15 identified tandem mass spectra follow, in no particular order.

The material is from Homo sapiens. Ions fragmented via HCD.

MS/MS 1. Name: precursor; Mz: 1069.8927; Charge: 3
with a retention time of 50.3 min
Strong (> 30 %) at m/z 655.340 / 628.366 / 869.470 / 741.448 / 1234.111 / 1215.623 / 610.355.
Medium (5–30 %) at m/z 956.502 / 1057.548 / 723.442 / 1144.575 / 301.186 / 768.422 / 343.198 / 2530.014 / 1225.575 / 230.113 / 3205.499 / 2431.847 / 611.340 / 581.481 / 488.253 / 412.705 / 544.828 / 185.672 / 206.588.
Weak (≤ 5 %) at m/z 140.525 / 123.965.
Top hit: TQLLTAIPTSPEPTGLEATAASTSTLPAGEGPK
Conf.: 90%
Peak assignments:
- y(3), 301.19
- y(7), 655.34
- y(8), 768.42
- y(9), 869.47
- y(10), 956.50
- y(11), 1057.55
- y(12), 1144.58
- y(13), 1215.62
- y(26)^2+, 1234.11
- b(2), 230.11
- b(3), 343.20
- b(6), 628.37
- b(7), 741.45
- b(6)-H2O, 610.36
- b(6)-NH3, 611.34
- b(7)-H2O, 723.44

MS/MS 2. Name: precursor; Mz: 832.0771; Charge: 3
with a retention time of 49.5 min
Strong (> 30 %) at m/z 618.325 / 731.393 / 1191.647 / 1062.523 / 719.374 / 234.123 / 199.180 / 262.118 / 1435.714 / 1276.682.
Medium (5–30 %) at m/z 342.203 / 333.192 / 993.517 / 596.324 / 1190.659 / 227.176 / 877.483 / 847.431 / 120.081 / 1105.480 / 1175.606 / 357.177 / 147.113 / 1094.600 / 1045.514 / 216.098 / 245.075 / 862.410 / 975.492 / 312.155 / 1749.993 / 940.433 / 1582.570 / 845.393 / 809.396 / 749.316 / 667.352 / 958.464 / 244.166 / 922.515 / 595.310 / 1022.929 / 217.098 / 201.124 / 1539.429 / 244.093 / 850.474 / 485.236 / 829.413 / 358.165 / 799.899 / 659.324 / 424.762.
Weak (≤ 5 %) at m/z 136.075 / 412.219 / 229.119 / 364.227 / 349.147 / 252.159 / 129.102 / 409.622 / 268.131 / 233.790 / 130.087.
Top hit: NFSGSGAGALQDITLSQQTPSTWK
Conf.: 99%
Peak assignments:
- y(1), 147.11
- y(2), 333.19
- y(5), 618.33
- y(6), 719.37
- y(7), 847.43
- y(8), 975.49
- y(9), 1062.52
- y(10), 1175.61
- b(2), 262.12
- b(3), 349.15
- b(9), 749.32
- b(10), 862.41
- b(12), 1105.48
- y(1)-H2O, 129.10
- y(1)-NH3, 130.09
- y(7)-H2O, 829.41
- y(8)-NH3, 958.46
- a(2), 234.12
- internal LS, 201.12
- internal SQ, 216.10
- internal DI, 229.12
- internal QD, 244.09
- internal LQD, 357.18
- imm(F), 120.08

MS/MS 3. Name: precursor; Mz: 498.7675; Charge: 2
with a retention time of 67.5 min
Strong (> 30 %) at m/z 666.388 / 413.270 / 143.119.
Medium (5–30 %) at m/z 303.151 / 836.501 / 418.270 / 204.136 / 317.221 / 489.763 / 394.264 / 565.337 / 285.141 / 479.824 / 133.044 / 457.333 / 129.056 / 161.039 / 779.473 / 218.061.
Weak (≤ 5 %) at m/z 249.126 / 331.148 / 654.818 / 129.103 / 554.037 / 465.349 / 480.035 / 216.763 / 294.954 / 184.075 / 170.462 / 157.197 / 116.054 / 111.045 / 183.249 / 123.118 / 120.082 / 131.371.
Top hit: C[Carbamidomethyl]GITFTLGK
Conf.: 99%
Peak assignments:
- y(2), 204.14
- y(3), 317.22
- y(4), 418.27
- y(5), 565.34
- y(6), 666.39
- y(7), 779.47
- y(8), 836.50
- b(2), 218.06
- b(3), 331.15
- y(1)-H2O, 129.10
- a(1), 133.04
- a(3), 303.15
- parent-H2O^2+, 489.76
- internal TF, 249.13
- imm(F), 120.08

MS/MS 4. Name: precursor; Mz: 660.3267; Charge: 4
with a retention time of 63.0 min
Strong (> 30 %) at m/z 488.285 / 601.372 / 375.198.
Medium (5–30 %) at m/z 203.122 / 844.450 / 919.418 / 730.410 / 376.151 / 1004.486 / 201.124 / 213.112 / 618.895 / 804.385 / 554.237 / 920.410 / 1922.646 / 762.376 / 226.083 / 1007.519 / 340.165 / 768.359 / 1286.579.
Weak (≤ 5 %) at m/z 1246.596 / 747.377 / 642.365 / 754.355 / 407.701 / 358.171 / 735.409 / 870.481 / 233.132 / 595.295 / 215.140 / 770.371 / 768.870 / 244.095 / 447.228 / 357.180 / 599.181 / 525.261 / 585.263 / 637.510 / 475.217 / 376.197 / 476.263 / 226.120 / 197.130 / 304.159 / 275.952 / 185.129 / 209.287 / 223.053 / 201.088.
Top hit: VMGEHHLDKPYDVLC[Carbamidomethyl]NEIIAER
Conf.: 90%
Peak assignments:
- y(2), 304.16
- y(3), 375.20
- y(4), 488.29
- y(5), 601.37
- y(6), 730.41
- y(7), 844.45
- y(8), 1004.49
- b(5), 554.24
- b(7), 804.39
- b(8), 919.42
- y(3)-NH3, 358.17
- a(2), 203.12
- internal IA, 185.13
- internal AE, 201.09
- internal NE-H2O, 226.08
- internal NE, 244.10
- internal NEI, 357.18
- internal PYD, 376.15
- internal PYDV, 475.22

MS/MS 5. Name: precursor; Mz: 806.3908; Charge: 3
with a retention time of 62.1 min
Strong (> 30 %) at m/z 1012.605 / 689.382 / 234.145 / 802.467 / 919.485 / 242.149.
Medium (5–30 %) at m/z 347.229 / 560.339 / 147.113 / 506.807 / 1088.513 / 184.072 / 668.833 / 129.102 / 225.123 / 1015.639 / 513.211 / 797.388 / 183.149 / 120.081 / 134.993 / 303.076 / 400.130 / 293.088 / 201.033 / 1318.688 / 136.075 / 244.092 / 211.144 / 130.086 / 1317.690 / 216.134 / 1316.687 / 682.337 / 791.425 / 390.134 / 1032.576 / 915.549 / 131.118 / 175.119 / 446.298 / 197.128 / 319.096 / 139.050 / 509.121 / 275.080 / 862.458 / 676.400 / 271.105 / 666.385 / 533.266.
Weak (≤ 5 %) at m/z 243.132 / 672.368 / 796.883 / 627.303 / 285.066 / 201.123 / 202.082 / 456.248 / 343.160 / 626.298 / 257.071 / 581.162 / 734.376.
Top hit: [Acetyl]-AALSQHC[Carbamidomethyl]YAGSGC[Carbamidomethyl]PLLENVISK
Conf.: 90%
Peak assignments:
- y(1), 147.11
- y(2), 234.15
- y(3), 347.23
- y(4), 446.30
- y(5), 560.34
- y(6), 689.38
- y(7), 802.47
- y(8), 915.55
- y(9), 1012.61
- y(9)^2+, 506.81
- y(12), 1316.69
- y(1)-H2O, 129.10
- y(1)-NH3, 130.09
- y(2)-H2O, 216.13
- internal PL-CO, 183.15
- internal GSG-H2O, 184.07
- internal LS, 201.12
- internal GSG, 202.08
- internal PL, 211.14
- internal LE-H2O, 225.12
- internal LE, 243.13
- internal EN, 244.09
- internal ENV, 343.16
- internal LENV, 456.25
- internal PLLENV, 666.39
- imm(Y), 136.08
- y(12) isotope, 1317.69
- y(12) 2nd isotope, 1318.69

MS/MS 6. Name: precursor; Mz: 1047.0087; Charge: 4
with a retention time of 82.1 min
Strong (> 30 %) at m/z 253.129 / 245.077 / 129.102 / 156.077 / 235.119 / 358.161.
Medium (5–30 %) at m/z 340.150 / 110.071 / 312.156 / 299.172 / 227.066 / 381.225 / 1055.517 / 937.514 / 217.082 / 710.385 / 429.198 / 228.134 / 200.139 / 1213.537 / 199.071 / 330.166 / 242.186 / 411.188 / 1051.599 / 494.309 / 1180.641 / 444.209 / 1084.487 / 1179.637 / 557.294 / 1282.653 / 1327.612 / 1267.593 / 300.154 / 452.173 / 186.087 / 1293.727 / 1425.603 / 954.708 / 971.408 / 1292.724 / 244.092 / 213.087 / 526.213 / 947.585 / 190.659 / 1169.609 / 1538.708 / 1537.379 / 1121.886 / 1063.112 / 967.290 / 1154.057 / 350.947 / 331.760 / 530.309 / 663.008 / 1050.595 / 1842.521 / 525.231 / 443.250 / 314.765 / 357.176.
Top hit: EDIANLADEFKDHLVPDPGC[Carbamidomethyl]HYDQLIEINLSELKPH
Conf.: 90%
Peak assignments:
- y(1), 156.08
- y(2), 253.13
- y(3), 381.23
- y(4), 494.31
- y(6), 710.39
- y(8), 937.51
- y(9), 1050.60
- y(10), 1179.64
- y(11), 1292.72
- b(2), 245.08
- b(3), 358.16
- b(4), 429.20
- y(2)-H2O, 235.12
- b(2)-H2O, 227.07
- b(3)-H2O, 340.15
- b(4)-H2O, 411.19
- b(5)-H2O, 525.23
- b(5)-NH3, 526.21
- a(2), 217.08
- a(3), 330.17
- internal AN, 186.09
- internal NL-CO, 200.14
- internal PD, 213.09
- internal NL, 228.13
- internal LK, 242.19
- internal DQ, 244.09
- internal IAN, 299.17
- internal DIA, 300.15
- internal VPD, 312.16
- internal DQL, 357.18
- internal LSEL, 443.25
- internal NLSE, 444.21
- internal PGC[Carbamidomethyl]H, 452.17
- imm(H), 110.07
- y(10) isotope, 1180.64
- y(11) isotope, 1293.73

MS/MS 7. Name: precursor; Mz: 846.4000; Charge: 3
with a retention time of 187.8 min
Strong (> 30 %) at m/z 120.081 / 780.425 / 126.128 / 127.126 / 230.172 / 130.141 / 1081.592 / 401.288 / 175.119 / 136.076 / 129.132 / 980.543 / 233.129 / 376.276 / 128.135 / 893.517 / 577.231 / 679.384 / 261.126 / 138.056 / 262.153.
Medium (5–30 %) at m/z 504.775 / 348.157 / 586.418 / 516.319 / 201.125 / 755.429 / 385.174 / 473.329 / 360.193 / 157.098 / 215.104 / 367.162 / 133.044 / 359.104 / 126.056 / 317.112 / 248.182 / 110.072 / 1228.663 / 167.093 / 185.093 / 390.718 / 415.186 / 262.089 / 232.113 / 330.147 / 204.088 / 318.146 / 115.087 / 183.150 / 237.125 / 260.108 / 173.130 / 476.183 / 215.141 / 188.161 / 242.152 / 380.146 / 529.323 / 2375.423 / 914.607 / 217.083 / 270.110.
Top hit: VDTC[Carbamidomethyl]VASPYSNDFTSLTYDLIR
Conf.: 99%
Peak assignments:
- y(1), 175.12
- y(3), 401.29
- y(4), 516.32
- y(5), 679.38
- y(6), 780.43
- y(6)^2+, 390.72
- y(7), 893.52
- y(8), 980.54
- y(9), 1081.59
- y(10), 1228.66
- b(2), 215.10
- b(4), 476.18
- internal SND, 317.11
- internal SPY-H2O, 330.15
- internal SPY, 348.16
- internal TYD, 380.15
- internal PYSND, 577.23
- imm(F), 120.08
- imm(C(cam)), 133.04
- imm(Y), 136.08

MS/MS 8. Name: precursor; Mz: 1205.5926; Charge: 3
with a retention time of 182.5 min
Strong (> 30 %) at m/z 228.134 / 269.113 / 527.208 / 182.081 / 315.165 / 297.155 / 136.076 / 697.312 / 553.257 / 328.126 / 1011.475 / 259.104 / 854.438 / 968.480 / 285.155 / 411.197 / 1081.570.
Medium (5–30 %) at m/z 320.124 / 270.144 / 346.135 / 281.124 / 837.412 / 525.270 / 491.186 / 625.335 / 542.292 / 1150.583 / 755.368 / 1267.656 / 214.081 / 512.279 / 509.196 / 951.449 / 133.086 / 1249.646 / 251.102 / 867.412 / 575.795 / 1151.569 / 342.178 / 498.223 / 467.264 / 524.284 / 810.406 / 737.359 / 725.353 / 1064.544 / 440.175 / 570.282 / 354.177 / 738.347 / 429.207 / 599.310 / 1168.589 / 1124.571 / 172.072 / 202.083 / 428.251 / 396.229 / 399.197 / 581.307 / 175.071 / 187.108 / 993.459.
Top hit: LNGEGVGQVNISVVQSTVSSGYGGASGVGSGLGLGGGSSY
Conf.: 90%
Peak assignments:
- y(1), 182.08
- y(2), 269.11
- y(6), 527.21
- y(8), 697.31
- y(9), 810.41
- y(10), 867.41
- y(12), 1011.48
- b(2), 228.13
- b(3), 285.16
- b(6), 570.28
- b(8), 755.37
- b(9), 854.44
- b(10), 968.48
- b(11), 1081.57
- b(12), 1168.59
- b(13), 1267.66
- y(2)-H2O, 251.10
- y(6)-H2O, 509.20
- y(12)-H2O, 993.46
- b(6)-NH3, 553.26
- b(8)-H2O, 737.36
- b(8)-NH3, 738.35
- b(9)-NH3, 837.41
- b(10)-NH3, 951.45
- b(11)-NH3, 1064.54
- b(12)-H2O, 1150.58
- b(12)-NH3, 1151.57
- b(13)-H2O, 1249.65
- a(6), 542.29
- internal NG, 172.07
- internal SS, 175.07
- internal SV, 187.11
- internal GSG, 202.08
- internal GGGS, 259.10
- internal NIS-H2O, 297.16
- internal NIS, 315.17
- internal QVN, 342.18
- internal GQVN, 399.20
- imm(Y), 136.08

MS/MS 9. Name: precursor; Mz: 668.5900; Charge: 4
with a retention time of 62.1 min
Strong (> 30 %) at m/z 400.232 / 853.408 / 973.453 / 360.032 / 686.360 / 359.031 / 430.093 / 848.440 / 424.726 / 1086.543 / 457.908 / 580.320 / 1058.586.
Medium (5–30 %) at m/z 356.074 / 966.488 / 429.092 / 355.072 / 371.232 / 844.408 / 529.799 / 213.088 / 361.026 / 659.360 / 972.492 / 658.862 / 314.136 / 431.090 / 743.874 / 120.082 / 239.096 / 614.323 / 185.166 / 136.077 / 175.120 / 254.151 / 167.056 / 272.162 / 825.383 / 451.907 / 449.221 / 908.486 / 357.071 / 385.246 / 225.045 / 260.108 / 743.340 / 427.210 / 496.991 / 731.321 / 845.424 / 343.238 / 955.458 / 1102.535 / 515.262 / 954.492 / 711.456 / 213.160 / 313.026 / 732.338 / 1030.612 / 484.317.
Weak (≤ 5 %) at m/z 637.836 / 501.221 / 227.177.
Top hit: MVTHFDLELVDPDTPLPHVDPQR
Conf.: 99%
Peak assignments:
- y(1), 175.12
- y(3), 400.23
- y(4), 515.26
- y(5), 614.32
- y(7), 848.44
- y(7)^2+, 424.73
- y(9), 1058.59
- y(9)^2+, 529.80
- y(10)^2+, 580.32
- y(11)^2+, 637.84
- y(12)^2+, 686.36
- y(12)^3+, 457.91
- y(13)^2+, 743.87
- b(6), 731.32
- b(7), 844.41
- b(8), 973.45
- b(9), 1086.54
- internal LV-CO, 185.17
- internal DP, 213.09
- internal LV, 213.16
- internal PDT, 314.14
- internal PHVD, 449.22
- internal PLPHVD, 659.36
- imm(F), 120.08

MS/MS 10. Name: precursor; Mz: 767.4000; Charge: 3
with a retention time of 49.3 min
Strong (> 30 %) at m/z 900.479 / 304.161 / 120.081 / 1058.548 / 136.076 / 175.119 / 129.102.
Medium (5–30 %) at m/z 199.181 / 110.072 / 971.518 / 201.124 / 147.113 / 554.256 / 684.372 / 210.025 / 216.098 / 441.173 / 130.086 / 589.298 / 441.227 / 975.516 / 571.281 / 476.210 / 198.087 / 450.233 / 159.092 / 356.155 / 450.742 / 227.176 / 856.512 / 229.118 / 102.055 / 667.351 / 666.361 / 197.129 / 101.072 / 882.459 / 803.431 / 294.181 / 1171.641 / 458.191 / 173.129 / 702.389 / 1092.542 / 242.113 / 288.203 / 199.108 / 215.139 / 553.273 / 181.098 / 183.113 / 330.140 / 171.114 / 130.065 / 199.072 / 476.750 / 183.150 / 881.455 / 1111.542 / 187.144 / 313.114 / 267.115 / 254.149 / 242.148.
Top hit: QSNQLINTASALSAPTLLGDER via the M+1 peak
Conf.: 90%
Peak assignments:
- y(1), 175.12
- y(2), 304.16
- y(4), 476.21
- y(5), 589.30
- y(6), 702.39
- y(7), 803.43
- y(8), 900.48
- y(8)^2+, 450.74
- y(9), 971.52
- y(10), 1058.55
- y(11), 1171.64
- b(2), 216.10
- b(3), 330.14
- b(4), 458.19
- b(5), 571.28
- b(6), 684.37
- y(8)-H2O, 882.46
- b(2)-H2O, 198.09
- b(2)-NH3, 199.07
- b(3)-NH3, 313.11
- b(4)-NH3, 441.17
- b(5)-H2O, 553.27
- b(5)-NH3, 554.26
- b(6)-H2O, 666.36
- b(6)-NH3, 667.35
- b(8)-H2O, 881.46
- b(11)-NH3, 1111.54
- a(1), 101.07
- internal LG, 171.11
- internal LS-CO, 173.13
- internal PT-H2O, 181.10
- internal LS-H2O, 183.11
- internal TL-CO, 187.14
- internal TL-H2O, 197.13
- internal PT, 199.11
- internal LI-CO, 199.18
- internal LS, 201.12
- internal TL, 215.14
- internal LI, 227.18
- internal QL, 242.15
- imm(E), 102.06

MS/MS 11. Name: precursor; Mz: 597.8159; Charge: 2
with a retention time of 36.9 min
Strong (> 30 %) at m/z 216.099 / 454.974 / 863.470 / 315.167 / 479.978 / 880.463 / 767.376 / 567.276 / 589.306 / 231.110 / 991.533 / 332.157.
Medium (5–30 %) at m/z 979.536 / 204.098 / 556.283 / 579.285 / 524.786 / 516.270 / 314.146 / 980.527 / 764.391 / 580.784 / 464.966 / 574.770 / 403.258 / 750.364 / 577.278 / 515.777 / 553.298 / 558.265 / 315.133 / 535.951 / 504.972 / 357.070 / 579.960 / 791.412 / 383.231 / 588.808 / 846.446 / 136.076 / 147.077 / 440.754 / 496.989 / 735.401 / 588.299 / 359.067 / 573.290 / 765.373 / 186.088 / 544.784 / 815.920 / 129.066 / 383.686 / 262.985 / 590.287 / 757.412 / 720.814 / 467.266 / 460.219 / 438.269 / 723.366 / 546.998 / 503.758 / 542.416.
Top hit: TNVLGHLQQGGA
Conf.: 99%
Peak assignments:
- y(2), 147.08
- y(3), 204.10
- y(4), 332.16
- y(5), 460.22
- y(6), 573.29
- y(8), 767.38
- y(9), 880.46
- y(10), 979.54
- b(2), 216.10
- b(3), 315.17
- b(8), 863.47
- b(9), 991.53
- b(10)^2+, 524.79
- b(11)^2+, 553.30
- y(2)-H2O, 129.07
- y(3)-H2O, 186.09
- y(4)-H2O, 314.15
- y(4)-NH3, 315.13
- y(6)-NH3, 556.28
- y(8)-NH3, 750.36
- b(5)-H2O, 467.27
- b(8)-NH3, 846.45
- b(10)-H2O^2+, 515.78
- b(10)-NH3^2+, 516.27
- b(11)-NH3^2+, 544.78
- parent-H2O^2+, 588.81
- parent-NH3^2+, 589.31

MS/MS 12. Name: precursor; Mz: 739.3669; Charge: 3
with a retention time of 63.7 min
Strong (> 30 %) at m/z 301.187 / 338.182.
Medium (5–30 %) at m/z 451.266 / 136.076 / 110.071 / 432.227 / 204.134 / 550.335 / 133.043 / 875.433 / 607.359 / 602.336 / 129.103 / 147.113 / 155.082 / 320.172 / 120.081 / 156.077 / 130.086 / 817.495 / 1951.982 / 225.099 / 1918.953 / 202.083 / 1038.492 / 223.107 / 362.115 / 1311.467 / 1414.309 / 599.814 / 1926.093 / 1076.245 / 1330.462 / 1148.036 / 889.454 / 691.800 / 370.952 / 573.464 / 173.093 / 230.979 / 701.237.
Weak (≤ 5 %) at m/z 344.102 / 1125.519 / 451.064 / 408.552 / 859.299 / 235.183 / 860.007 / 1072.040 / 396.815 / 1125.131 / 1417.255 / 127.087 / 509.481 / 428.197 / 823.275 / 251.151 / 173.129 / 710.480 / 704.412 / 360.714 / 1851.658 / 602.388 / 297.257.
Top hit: ISHIVGPLC[Carbamidomethyl]NSYDSAGLMPGK
Conf.: 99%
Peak assignments:
- y(1), 147.11
- y(2), 204.13
- y(3), 301.19
- y(4), 432.23
- y(6), 602.34
- y(9), 875.43
- y(10), 1038.49
- y(11), 1125.52
- b(3), 338.18
- b(4), 451.27
- b(5), 550.34
- b(6), 607.36
- b(7), 704.41
- b(8), 817.50
- y(1)-H2O, 129.10
- y(1)-NH3, 130.09
- b(3)-H2O, 320.17
- a(2), 173.13
- internal GP-CO, 127.09
- internal GP, 155.08
- internal NS, 202.08
- internal SH, 225.10
- internal HI, 251.15
- internal C[Carbamidomethyl]NS-H2O, 344.10
- internal C[Carbamidomethyl]NS, 362.12
- internal GPLC[Carbamidomethyl], 428.20
- imm(H), 110.07
- imm(C(cam)), 133.04
- imm(Y), 136.08

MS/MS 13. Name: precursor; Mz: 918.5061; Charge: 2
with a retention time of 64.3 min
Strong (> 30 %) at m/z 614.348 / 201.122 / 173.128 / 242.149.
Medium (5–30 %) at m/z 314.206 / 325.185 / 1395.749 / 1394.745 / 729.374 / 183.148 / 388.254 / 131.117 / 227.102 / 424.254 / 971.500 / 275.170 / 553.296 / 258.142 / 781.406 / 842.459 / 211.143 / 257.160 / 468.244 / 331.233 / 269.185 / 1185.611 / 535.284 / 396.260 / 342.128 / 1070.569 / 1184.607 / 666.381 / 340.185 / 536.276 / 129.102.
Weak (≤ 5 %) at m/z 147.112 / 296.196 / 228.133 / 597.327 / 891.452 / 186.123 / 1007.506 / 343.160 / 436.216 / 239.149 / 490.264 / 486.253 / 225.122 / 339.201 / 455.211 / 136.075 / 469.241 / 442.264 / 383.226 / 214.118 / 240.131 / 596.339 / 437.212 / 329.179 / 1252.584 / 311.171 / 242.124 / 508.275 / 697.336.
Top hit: SLLQPLNVEIDPEIQK
Conf.: 99%
Peak assignments:
- y(1), 147.11
- y(2), 275.17
- y(3), 388.25
- y(5), 614.35
- y(6), 729.37
- y(7), 842.46
- y(8), 971.50
- y(8)^2+, 486.25
- y(9), 1070.57
- y(10), 1184.61
- y(12), 1394.75
- b(2), 201.12
- b(3), 314.21
- b(4), 442.26
- y(1)-H2O, 129.10
- y(2)-H2O, 257.16
- y(2)-NH3, 258.14
- y(5)-H2O, 596.34
- y(5)-NH3, 597.33
- b(3)-H2O, 296.20
- b(4)-H2O, 424.25
- a(2), 173.13
- internal PL-CO, 183.15
- internal NV-CO, 186.12
- internal PL, 211.14
- internal NV, 214.12
- internal PE, 227.10
- internal LN, 228.13
- internal LQ, 242.15
- internal PLN, 325.19
- internal LQP, 339.20
- internal PEI, 340.19
- internal DPE, 342.13
- internal NVE, 343.16
- internal EIDP, 455.21
- internal PEIQ, 468.24
- internal PLNVE, 553.30
- internal PLNVEI, 666.38
- y(10) isotope, 1185.61
- y(12) isotope, 1395.75

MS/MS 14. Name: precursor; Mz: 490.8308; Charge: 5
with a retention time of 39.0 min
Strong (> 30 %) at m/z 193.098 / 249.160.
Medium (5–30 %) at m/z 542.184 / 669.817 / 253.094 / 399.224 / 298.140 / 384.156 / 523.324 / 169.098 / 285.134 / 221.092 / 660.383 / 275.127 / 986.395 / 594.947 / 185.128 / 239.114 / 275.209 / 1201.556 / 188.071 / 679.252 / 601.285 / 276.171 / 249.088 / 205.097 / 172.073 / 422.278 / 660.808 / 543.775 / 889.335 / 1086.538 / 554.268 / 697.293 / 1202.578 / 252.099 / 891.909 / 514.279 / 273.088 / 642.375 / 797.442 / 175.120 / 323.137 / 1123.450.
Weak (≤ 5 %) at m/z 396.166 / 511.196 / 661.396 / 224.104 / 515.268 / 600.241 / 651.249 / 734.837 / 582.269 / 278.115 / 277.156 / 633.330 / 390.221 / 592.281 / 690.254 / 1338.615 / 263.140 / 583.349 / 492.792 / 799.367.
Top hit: GYYLGNPAEFHDSSDHHTFKK
Conf.: 99%
Peak assignments:
- y(2), 275.21
- y(3), 422.28
- y(4), 523.32
- y(5), 660.38
- y(6), 797.44
- y(6)^2+, 399.22
- y(9), 1086.54
- y(9)^2+, 543.78
- y(10), 1201.56
- y(10)^2+, 601.29
- y(11), 1338.62
- y(11)^2+, 669.82
- y(15)^2+, 891.91
- y(15)^3+, 594.95
- b(2), 221.09
- b(3), 384.16
- b(5), 554.27
- y(5)-H2O, 642.38
- y(6)-H2O^2+, 390.22
- y(10)-H2O^2+, 592.28
- y(11)-H2O^2+, 660.81
- y(12)-NH3^2+, 734.84
- y(13)-NH3^2+, 799.37
- a(2), 193.10
- internal PA, 169.10
- internal GN, 172.07
- internal HT, 239.11
- internal YL-CO, 249.16
- internal HD, 253.09
- internal HH, 275.13
- internal FK, 276.17
- internal YL, 277.16
- internal FH, 285.13
- internal PAE, 298.14
- internal HTFK, 514.28
- internal PAEFH, 582.27
- internal PAEFHD, 697.29

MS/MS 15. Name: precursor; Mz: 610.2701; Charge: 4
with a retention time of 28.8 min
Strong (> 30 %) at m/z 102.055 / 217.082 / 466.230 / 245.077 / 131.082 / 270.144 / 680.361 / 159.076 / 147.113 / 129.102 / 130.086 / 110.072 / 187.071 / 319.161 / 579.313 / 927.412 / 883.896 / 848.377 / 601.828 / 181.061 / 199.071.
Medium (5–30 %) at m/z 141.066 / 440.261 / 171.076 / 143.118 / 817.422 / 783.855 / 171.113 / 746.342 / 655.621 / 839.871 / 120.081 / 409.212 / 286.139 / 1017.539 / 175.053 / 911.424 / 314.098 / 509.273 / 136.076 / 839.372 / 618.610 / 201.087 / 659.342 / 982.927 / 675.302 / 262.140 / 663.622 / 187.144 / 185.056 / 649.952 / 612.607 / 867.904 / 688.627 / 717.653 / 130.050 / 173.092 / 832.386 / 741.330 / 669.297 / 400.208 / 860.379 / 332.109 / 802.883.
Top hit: [Acetyl]-C[Carbamidomethyl]VADESAENC[Carbamidomethyl]DKSLHTLFGDK
Conf.: 99%
Peak assignments:
- y(1), 147.11
- y(2), 262.14
- y(3), 319.16
- y(4), 466.23
- y(5), 579.31
- y(6), 680.36
- y(7), 817.42
- y(7)^2+, 409.21
- y(9), 1017.54
- y(9)^2+, 509.27
- y(14)^2+, 832.39
- y(15)^2+, 867.90
- y(16)^2+, 911.42
- y(1)-H2O, 129.10
- y(1)-NH3, 130.09
- y(7)-H2O^2+, 400.21
- a(1), 175.05
- internal VAD, 286.14
- internal DES-H2O, 314.10
- internal DES, 332.11
- imm(E), 102.06
- imm(H), 110.07
- imm(F), 120.08